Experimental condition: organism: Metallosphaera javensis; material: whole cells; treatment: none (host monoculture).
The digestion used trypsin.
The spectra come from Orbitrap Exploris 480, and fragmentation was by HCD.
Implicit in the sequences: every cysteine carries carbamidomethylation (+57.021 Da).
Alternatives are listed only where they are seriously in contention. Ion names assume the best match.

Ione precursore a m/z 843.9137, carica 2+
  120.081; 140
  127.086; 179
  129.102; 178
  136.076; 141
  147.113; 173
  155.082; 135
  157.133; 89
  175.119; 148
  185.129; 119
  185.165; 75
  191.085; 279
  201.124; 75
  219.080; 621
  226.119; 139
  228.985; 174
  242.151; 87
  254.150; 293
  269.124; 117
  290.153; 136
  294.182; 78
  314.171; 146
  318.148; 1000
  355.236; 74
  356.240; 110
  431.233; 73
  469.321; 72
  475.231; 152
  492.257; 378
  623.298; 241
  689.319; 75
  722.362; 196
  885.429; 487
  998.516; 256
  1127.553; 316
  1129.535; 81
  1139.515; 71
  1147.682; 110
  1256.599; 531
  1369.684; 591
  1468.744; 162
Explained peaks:
mz,ion
175.119,y1 +R
492.257,y4 +PGY
623.298,y5 +M
722.362,y6 +V
885.429,y7 +Y
998.516,y8 +I
1127.553,y9 +E
1256.599,y10 +E
1369.684,y11 +I
1468.744,y12 +V
219.080,b2 +M(ox)A
318.148,b3 +V
431.233,b4 +I
689.319,b6 +EE
475.231,y4-NH3
155.082,b2-CH4SO
254.150,b3-CH4SO
191.085,a2
290.153,a3
136.076,imm. Y
Suggested sequence: M(ox)AVIEEIYVMPGYR, secure
Molecular formula: C76H119N17O22S2
Calculated mass: 1685.8157 Da
Precursor mass error: -1.7 ppm
Share of listed intensity explained: 73%
Backbone bonds with an ion: 10 of 13
Measured neutral mass: 1685.813 Da